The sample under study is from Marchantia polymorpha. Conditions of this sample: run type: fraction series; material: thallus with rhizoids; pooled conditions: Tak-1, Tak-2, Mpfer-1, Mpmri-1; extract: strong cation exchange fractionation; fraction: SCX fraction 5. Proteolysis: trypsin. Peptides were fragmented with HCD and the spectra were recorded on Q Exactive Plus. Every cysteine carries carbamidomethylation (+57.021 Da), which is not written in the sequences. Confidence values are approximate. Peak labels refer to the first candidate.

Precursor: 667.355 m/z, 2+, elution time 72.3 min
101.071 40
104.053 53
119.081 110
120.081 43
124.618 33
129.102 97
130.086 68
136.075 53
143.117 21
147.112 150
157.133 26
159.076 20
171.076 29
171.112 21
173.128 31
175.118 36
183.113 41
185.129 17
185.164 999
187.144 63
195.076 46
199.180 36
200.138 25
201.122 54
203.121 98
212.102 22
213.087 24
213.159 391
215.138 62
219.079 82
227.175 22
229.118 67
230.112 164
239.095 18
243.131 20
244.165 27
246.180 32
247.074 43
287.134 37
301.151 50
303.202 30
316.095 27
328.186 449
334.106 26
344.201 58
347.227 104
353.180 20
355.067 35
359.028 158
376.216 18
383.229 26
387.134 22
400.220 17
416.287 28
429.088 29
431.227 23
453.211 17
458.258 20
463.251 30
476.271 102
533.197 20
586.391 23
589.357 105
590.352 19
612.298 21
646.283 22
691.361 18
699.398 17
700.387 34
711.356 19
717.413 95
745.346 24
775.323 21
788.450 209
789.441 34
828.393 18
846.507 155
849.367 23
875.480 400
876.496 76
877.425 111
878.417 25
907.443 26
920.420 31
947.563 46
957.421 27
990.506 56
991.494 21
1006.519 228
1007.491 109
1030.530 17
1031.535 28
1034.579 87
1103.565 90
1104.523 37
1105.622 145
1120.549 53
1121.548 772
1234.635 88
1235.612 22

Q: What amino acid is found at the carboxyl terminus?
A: Lysine (K).

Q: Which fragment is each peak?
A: 147.11 y1, 246.18 y2, 347.23 y3, 476.27 y4, 589.36 y5, 717.41 y6, 788.45 y7, 875.48 y8, 1006.52 y9, 1121.55 y10, 1234.64 y11, 213.16 b2, 328.19 b3, 745.35 b7, 129.10 y1-H2O, 130.09 y1-NH3, 458.26 y4-H2O, 699.40 y6-H2O, 700.39 y6-NH3, 1104.52 y10-NH3, 185.16 a2, 159.08 internal SA, 173.13 internal TV-CO, 183.11 internal TV-H2O, 201.12 internal TV, 215.14 internal LE-CO, 219.08 internal MS, 229.12 internal LD, 243.13 internal LE, 247.07 internal DM, 287.13 internal SAQ, 316.10 internal DMS-H2O, 334.11 internal DMS, 400.22 internal SAQL, 101.07 imm. Q, 104.05 imm. M

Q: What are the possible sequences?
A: VLDMSAQLETVK
Assignment confidence: 99%
Alternative assignments: none

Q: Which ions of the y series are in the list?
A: y1, y2, y3, y4, y5, y6, y7, y8, y9, y10 and y11.